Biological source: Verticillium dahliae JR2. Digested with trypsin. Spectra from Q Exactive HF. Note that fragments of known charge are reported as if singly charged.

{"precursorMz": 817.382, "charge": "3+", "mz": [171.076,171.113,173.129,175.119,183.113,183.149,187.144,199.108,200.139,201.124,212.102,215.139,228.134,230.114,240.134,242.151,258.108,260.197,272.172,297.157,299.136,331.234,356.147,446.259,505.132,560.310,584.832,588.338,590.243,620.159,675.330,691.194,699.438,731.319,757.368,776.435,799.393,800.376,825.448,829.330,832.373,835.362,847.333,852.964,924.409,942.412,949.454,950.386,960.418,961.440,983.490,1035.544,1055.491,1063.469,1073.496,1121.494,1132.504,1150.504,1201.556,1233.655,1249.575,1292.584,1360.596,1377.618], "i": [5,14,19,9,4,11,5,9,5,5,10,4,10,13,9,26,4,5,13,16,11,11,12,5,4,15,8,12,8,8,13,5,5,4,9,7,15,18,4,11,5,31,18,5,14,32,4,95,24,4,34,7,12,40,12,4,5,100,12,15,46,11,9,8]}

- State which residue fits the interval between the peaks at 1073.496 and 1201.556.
  Observed 128.060, residue mass 128.059, matched to glutamine (Q).

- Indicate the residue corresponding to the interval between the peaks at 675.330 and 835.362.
  The step is 160.032; cysteine (C) with carbamidomethylation has residue mass 160.031 and matches it.

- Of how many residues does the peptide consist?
  23 amino acid residues.

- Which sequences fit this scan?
  GATSGDTQELLQVSLDC(+57.02)DNDAIK
Reliability: high, 99%

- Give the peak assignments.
    1150.504 y10
  950.386 y8
  1249.575 y11
  1063.469 y9
  942.412 b10-H2O
  835.362 y7
  242.151 LQ internal
  960.418 b10
  173.129 SL-CO internal
  847.333 b9
  560.310 y5
  230.114 b3
  675.330 y6
  1201.556 b12
  1055.491 b11-H2O
  1073.496 b11
  829.330 b9-H2O
  331.234 y3
  299.136 b4-H2O
  228.134 QV internal
  212.102 b3-H2O
  1360.596 y12-NH3
  1377.618 y12
  590.243 b7
  201.124 SL internal
  446.259 y4
  260.197 y2
  1132.504 y10-H2O
  200.139 QV-CO internal
  183.113 SL-H2O internal
  505.132 DC(+57.02)DN internal
  258.108 QE internal

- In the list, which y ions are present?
  y2, y3, y4, y5, y6, y7, y8, y9, y10, y11 and y12.

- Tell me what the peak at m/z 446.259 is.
  That's y4 at m/z 446.259, in other words the last 4 residues (DAIK), charge 1+.